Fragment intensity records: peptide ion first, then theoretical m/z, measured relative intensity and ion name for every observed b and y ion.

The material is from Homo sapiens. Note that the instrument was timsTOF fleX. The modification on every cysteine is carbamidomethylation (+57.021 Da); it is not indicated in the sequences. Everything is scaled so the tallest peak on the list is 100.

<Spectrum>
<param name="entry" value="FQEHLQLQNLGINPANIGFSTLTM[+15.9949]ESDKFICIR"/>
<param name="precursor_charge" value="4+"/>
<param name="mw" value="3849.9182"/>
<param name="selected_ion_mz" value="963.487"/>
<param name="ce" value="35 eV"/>
<Mz>1535.80 1421.75 1357.19 1308.67 1251.65 1215.59 1158.57 1138.56 1074.53 1068.06 1024.52 1017.51 966.01 960.96 909.47 896.46 852.45 836.48 783.38 768.40 711.38 654.84 626.33 569.79 512.76 418.74</Mz>
<abundance>24 44 55 40 42 54 87 64 43 65 50 62 62 92 81 24 45 24 23 81 100 94 70 56 96 90</abundance>
<annotation>"b13" "b12" "y24++" "b11" "b10" "y21++" "y20++" "b9" "y18++" "b19++" "b8" "y17++" "b17++" "y16++" "b16++" "b7" "b15++" "y6" "b6" "b13++" "b12++" "b11++" "b10++" "b9++" "b8++" "y6++"</annotation>
</Spectrum>

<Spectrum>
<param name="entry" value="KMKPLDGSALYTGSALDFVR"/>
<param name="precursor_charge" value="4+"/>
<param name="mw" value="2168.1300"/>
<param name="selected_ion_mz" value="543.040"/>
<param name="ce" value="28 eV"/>
<Mz>1204.64 1041.58 965.51 928.49 864.46 857.45 807.44 770.42 760.89 725.37 720.40 713.40 681.86 653.35 649.37 602.82 598.37 564.79 536.28 521.29 464.75 421.26 404.22 388.24 357.20</Mz>
<abundance>26 49 33 60 77 28 51 26 79 49 92 52 17 100 56 50 18 49 81 41 81 60 45 48 37</abundance>
<annotation>"b11" "b10" "y9" "b9" "y8" "b8" "y7" "b7" "b15++" "b14++" "y6" "b6" "b13++" "b12++" "y5" "b11++" "b5" "y10++" "y4" "b10++" "b9++" "y3" "y7++" "b3" "b6++"</annotation>
</Spectrum>

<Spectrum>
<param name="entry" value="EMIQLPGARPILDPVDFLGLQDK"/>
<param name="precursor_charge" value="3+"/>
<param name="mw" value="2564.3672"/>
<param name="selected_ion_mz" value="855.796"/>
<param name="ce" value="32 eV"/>
<Mz>996.53 976.04 927.51 673.39 615.32 566.31 502.23</Mz>
<abundance>30 57 100 68 10 87 47</abundance>
<annotation>"b9" "y18++" "y17++" "y6" "b5" "y10++" "b4"</annotation>
</Spectrum>

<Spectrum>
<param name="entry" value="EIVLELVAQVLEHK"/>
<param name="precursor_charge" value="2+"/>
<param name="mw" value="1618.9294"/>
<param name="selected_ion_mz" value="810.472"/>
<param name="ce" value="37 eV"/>
<Mz>1278.74 1165.66 1094.65 1036.61 995.58 923.53 867.52 824.46 796.48 697.41 625.37 584.33 526.30 455.29 413.21 342.20</Mz>
<abundance>26 70 19 46 27 100 33 38 30 58 40 33 26 38 64 45</abundance>
<annotation>"y11" "y10" "b10" "y9" "b9" "y8" "b8" "y7" "b7" "b6" "y5" "b5" "y4" "b4" "y3" "b3"</annotation>
</Spectrum>

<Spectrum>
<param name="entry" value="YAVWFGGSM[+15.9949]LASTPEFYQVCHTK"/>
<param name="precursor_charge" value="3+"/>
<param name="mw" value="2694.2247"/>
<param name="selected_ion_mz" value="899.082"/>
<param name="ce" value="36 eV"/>
<Mz>1567.72 1308.60 1286.59 1266.59 1231.07 1211.55 1181.54 1088.50 1082.51 1015.43 1014.96 986.45 957.94 935.44 914.42 868.40 840.91 784.36 781.37 772.38 724.35 705.33 667.32 654.81 545.25 520.26 334.18</Mz>
<abundance>34 28 30 43 56 17 55 100 32 45 40 38 63 19 50 27 78 63 9 26 35 56 27 62 53 40 24</abundance>
<annotation>"y13" "y10" "b12" "y22++" "y21++" "y9" "y20++" "y19++" "y8" "b9" "y18++" "y17++" "y16++" "y7" "y15++" "b8" "y14++" "y13++" "b7" "y6" "b6" "y11++" "b5" "y10++" "y4" "b4" "b3"</annotation>
</Spectrum>

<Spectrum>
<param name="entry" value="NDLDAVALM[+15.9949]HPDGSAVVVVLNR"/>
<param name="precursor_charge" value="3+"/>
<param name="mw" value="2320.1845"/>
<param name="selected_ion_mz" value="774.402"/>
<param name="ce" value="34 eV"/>
<Mz>1225.69 1104.08 1096.51 1046.56 1013.61 990.02 932.51 896.99 869.56 861.41 847.46 812.41 811.94 798.52 762.34 699.45 699.33 681.88 654.80 628.29 600.38 548.76 529.23 501.31 458.19 402.25 343.16 230.08</Mz>
<abundance>7 7 35 63 16 100 93 58 40 17 67 43 35 28 67 54 13 56 55 22 40 70 47 36 67 60 72 52</abundance>
<annotation>"y12" "y21++" "b10" "y20++" "y10" "y19++" "y18++" "y17++" "y8" "b17++" "y16++" "b8" "y15++" "y7" "b15++" "y6" "b7" "y13++" "b12++" "b6" "y5" "b10++" "b5" "y4" "b4" "y3" "b3" "b2"</annotation>
</Spectrum>

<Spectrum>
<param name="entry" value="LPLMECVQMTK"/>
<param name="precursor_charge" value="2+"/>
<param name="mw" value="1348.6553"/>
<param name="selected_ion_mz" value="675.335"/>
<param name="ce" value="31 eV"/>
<Mz>1236.58 1139.53 1102.51 1026.44 971.47 895.40 843.41 766.36 606.33 584.31 507.26 455.27 379.20 324.23</Mz>
<abundance>10 36 15 34 51 64 47 100 24 50 35 77 75 76</abundance>
<annotation>"y10" "y9" "b9" "y8" "b8" "y7" "b7" "y6" "y5" "b5" "y4" "b4" "y3" "b3"</annotation>
</Spectrum>

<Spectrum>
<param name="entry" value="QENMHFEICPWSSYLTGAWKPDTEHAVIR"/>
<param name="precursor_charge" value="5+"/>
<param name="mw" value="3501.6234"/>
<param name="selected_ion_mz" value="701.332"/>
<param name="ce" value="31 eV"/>
<Mz>1165.63 1109.06 1037.54 1029.45 1016.02 1012.44 972.50 940.48 916.36 847.45 825.46 790.91 787.32 740.39 676.36 640.25 595.37 595.24 583.32 458.68 298.19</Mz>
<abundance>39 62 10 41 53 52 39 24 9 73 52 61 49 58 100 27 28 88 86 75 68</abundance>
<annotation>"y10" "y19++" "y9" "b8" "y18++" "b16++" "y17++" "y8" "b7" "y15++" "y7" "y14++" "b6" "y13++" "y11++" "b5" "y5" "b9++" "y10++" "b7++" "y5++"</annotation>
</Spectrum>